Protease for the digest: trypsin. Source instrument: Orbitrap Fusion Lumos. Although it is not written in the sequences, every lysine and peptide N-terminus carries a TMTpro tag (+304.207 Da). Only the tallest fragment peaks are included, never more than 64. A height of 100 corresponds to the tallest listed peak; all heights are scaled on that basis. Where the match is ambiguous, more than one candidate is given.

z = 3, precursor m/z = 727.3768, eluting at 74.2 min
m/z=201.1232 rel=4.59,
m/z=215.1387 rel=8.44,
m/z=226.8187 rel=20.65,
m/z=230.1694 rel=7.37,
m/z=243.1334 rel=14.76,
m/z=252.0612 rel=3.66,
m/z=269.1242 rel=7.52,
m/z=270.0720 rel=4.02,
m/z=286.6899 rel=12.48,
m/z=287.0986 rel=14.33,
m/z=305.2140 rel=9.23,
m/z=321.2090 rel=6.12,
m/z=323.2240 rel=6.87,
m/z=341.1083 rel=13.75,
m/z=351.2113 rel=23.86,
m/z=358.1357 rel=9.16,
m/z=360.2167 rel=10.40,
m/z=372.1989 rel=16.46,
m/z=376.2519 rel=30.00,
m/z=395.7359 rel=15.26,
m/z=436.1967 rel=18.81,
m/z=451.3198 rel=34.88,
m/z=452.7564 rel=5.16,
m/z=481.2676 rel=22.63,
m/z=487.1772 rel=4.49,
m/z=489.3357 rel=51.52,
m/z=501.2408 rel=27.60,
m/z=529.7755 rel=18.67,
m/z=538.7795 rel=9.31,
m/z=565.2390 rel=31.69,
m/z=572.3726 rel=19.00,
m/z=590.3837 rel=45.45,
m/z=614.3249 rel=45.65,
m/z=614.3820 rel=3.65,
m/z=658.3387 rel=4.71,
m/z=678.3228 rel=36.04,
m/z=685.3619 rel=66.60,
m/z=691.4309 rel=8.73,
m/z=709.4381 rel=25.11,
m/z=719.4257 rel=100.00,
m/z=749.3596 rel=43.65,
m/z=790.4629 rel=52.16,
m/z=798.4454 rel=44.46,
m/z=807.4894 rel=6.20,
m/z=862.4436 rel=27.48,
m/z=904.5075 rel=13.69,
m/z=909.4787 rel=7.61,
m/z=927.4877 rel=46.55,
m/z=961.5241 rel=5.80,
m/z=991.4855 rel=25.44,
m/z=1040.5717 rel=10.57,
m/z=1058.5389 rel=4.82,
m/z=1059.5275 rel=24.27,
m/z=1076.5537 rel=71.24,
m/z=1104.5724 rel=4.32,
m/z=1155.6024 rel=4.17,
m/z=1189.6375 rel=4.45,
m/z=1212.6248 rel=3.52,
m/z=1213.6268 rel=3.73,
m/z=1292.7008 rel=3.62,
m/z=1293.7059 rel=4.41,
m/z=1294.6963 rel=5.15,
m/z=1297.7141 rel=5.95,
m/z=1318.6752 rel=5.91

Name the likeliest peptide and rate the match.
ALTEANGDIELAIENM[+15.9949]R, very high

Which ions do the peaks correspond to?
436.1967 -> y3; 565.2390 -> y4; 678.3228 -> y5; 749.3596 -> y6; 862.4436 -> y7; 991.4855 -> y8; 1104.5724 -> y9; 376.2519 -> b1; 489.3357 -> b2; 590.3837 -> b3; 719.4257 -> b4; 790.4629 -> b5; 904.5075 -> b6; 961.5241 -> b7; 1076.5537 -> b8; 1189.6375 -> b9; 1318.6752 -> b10; 372.1989 -> y3-CH4SO; 501.2408 -> y4-CH4SO; 614.3249 -> y5-CH4SO; 685.3619 -> y6-CH4SO; 798.4454 -> y7-CH4SO; 927.4877 -> y8-CH4SO; 1040.5717 -> y9-CH4SO; 1155.6024 -> y10-CH4SO; 1212.6248 -> y11-CH4SO; 572.3726 -> b3-H2O; 1058.5389 -> b8-H2O; 1059.5275 -> b8-NH3; 691.4309 -> a4; 215.1387 -> internal LT; 243.1334 -> internal IE; 287.0986 -> internal NGD; 358.1357 -> internal ANGD; 305.2140 -> intact tag; 1213.6268 -> y11-CH4SO 13C

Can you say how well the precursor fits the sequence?
From the calculated m/z, 727.3778, an error of -1.4 ppm follows.

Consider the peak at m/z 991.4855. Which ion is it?
m/z: 991.4855 | Ion: y8 | Description: the last 8 residues (ELAIENMR), charge 1+